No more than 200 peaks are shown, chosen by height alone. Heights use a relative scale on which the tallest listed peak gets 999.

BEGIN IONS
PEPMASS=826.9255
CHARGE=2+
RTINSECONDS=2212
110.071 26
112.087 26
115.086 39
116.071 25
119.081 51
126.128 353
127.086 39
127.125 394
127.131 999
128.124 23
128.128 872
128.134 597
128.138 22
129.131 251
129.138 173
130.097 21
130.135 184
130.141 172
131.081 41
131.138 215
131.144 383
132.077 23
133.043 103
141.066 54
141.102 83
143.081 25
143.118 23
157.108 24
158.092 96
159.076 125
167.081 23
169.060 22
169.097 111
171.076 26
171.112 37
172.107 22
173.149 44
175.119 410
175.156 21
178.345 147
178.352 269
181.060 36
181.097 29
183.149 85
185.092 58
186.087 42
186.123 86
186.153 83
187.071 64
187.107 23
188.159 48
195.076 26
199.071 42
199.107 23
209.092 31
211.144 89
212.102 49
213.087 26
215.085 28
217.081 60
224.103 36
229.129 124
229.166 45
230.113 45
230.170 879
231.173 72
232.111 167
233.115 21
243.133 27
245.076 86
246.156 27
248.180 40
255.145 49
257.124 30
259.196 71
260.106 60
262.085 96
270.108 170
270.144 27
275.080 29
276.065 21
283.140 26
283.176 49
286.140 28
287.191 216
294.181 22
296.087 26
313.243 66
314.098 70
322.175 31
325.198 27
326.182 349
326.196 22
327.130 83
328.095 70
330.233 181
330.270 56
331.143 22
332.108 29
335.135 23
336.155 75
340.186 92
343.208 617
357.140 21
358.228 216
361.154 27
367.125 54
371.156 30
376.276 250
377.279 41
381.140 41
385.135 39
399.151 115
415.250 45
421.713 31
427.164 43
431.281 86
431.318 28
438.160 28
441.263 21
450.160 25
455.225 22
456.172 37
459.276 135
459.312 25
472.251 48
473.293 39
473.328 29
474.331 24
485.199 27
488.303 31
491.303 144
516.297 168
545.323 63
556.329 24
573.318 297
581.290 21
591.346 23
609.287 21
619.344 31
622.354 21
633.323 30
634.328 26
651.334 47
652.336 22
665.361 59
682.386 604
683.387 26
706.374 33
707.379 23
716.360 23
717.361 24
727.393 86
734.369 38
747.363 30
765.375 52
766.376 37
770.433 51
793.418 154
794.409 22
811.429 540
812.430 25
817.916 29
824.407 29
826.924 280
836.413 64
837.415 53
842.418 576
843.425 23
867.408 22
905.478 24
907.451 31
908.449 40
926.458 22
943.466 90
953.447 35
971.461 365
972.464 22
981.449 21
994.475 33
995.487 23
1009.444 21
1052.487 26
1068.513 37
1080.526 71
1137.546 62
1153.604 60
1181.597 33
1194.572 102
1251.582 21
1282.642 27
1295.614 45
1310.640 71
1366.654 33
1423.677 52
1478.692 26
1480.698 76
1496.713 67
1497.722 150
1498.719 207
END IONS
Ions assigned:
mz,ion
127.131,reporter
230.170,cleaved tag
128.128,reporter
343.208,y3
682.386,y6
128.134,reporter
842.418,b8
811.429,y7
175.119,y1
127.125,reporter
131.144,reporter
971.461,b9
126.128,reporter
326.182,y3-NH3
573.318,b5
826.924,precursor++
129.131,reporter
358.228,b2
287.191,b1
131.138,reporter
130.135,reporter
330.233,a2
129.138,reporter
130.141,reporter
270.108,internal PGD
516.297,b4
793.418,y7-H2O
459.276,b3
159.076,internal TG
229.129,y2-NH3
399.151,internal PGDE
169.097,internal PA
1194.572,y12
158.092,y1-NH3
340.186,internal EPL
943.466,a9
211.144,internal PL
245.076,internal DE
431.281,a3
727.393,b7
183.149,internal PL-CO
141.102,internal PA-CO
327.130,internal GPGD
231.173,cleaved tag isotope
1310.640,b12
259.196,a1
1080.526,y10
545.323,a5
1137.546,y11
217.081,internal DE-CO
1153.604,a11
665.361,y6-NH3
141.066,internal TG-H2O
212.102,internal GGP
472.251,y4
1295.614,y13
230.113,internal ATG
131.081,internal TG-CO
908.449,y8-H2O
1068.513,b10
953.447,b9-H2O
1366.654,y14
1181.597,b11
322.175,internal EPL-H2O
488.303,a4
817.916,precursor-H2O++
824.407,b8-H2O
1282.642,a12
246.156,y2
325.198,y3-H2O
243.133,internal LE
112.087,Imm-R-NH3
683.387,y6 isotope
812.430,y7 isotope
157.108,y1-H2O
843.425,b8 isotope
128.124,reporter
926.458,y8
128.138,reporter
794.409,y7-NH3
972.464,b9 isotope
455.225,y4-NH3
441.263,b3-H2O
609.287,internal PGDEPL
Proposed sequence: (+229.16)-GATGGPGDEPLEPAR
P(correct): 99%
Competing matches: nothing close
Modifications: a TMT 6/10/11-plex tag on the N-terminus
Chemical formula: C67[13C]4H114N19[15N]O25
Precursor error: -0.2 ppm
Intensity explained: 72%
Cleavages seen: 13 of 14
Protein match: LIM domain-containing protein ajuba (AJUBA, Q96IF1)
Position in protein: 51-65
Precursor neutral mass: 1651.836 Da
Order not fixed by the main ion series: P6-G7

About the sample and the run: Species in the dataset: Homo sapiens and Mus musculus. Sample details: material: patient-derived xenograft tumor; clinical group: ER-positive breast cancer; fraction: 05. The protein sample was treated with trypsin for digestion. The fragmentation method was HCD, and the measurements were made on LTQ Orbitrap.